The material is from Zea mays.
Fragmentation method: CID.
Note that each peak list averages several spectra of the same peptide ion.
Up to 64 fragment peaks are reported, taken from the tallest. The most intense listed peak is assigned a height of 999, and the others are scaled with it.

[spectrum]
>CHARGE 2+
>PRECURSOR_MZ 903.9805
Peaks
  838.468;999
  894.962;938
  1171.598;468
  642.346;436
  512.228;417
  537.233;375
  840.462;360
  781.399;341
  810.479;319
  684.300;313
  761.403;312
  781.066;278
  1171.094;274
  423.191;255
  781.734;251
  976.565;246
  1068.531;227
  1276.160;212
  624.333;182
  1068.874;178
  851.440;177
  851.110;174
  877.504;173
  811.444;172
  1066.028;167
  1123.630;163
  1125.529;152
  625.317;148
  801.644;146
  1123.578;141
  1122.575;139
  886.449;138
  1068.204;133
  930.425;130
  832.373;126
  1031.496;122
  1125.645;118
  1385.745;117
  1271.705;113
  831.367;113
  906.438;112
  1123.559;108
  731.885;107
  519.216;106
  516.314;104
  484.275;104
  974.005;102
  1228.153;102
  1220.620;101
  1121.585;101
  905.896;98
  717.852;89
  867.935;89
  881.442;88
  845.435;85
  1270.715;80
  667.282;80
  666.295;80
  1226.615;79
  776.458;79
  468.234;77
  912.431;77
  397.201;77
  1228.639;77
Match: EGVHNFFVTFIEVLR
Confidence: 99%
Matched intensity: 31%
Bonds covered: 8 of 14
Order taken from the database: E1-V3, F10-I11, E12-R15
Peak identities: 894.962: prec-H2O++ | 537.233: b5 | 684.300: b6 | 761.403: y12++ | 423.191: b4 | 976.565: y8 | 877.504: y7 | 1123.630: y9 | 930.425: b8 | 1031.496: b9 | 1271.705: y10 M+1 | 831.367: b7 | 519.216: b5-H2O | 516.314: y4 | 1270.715: y10 | 667.282: b6-NH3 | 666.295: b6-H2O | 776.458: y6 | 912.431: b8-H2O